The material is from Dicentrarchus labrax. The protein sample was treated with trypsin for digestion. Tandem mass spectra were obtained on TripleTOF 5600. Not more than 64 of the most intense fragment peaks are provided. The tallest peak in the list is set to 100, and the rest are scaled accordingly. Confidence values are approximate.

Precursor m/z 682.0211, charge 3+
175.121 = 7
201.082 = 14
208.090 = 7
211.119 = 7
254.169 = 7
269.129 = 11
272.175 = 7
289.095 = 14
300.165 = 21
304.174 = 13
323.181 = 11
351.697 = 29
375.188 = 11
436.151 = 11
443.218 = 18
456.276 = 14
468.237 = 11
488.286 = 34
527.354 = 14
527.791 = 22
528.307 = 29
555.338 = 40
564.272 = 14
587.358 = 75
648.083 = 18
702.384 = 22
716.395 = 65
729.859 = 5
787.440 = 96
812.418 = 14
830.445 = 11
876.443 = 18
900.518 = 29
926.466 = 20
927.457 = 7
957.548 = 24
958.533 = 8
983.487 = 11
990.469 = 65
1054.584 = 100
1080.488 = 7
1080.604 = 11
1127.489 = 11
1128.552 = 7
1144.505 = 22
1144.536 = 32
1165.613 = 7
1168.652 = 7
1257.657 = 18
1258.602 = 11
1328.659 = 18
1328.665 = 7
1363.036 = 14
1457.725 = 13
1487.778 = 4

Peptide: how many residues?
Length: 17 residues.

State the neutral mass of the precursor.
Take the m/z, subtract 1.00728, multiply what remains by 3, and you get 2043.041 Da.

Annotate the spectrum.
1054.584	y10
787.440	y7
587.358	y5
716.395	y6
990.469	b7
555.338	b4
488.286	y4
1144.536	b9
351.697	b5++
900.518	y8
957.548	y9
527.791	y10++
702.384	b5
926.466	b16-H2O++
876.443	b6
1257.657	b10
1328.659	b11
456.276	b3
564.272	b9-NH3++
1457.725	b12
269.129	internal NPG
175.121	y1
1168.652	y11

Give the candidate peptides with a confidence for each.
RWLVM[+15.9949]C[+71.0371]NPGLAEVIAER - confident, 99%

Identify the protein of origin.
Alpha-1,4 glucan phosphorylase (sf1, A0A8C4HS23), residues 892 to 908 (not unique: other genes encoding it, 9).

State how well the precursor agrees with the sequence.
Since the calculated m/z is 682.0204, the error works out to +1.0 ppm.

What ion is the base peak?
m/z 1054.584 is y10: the last 10 residues (PGLAEVIAER), charge 1+.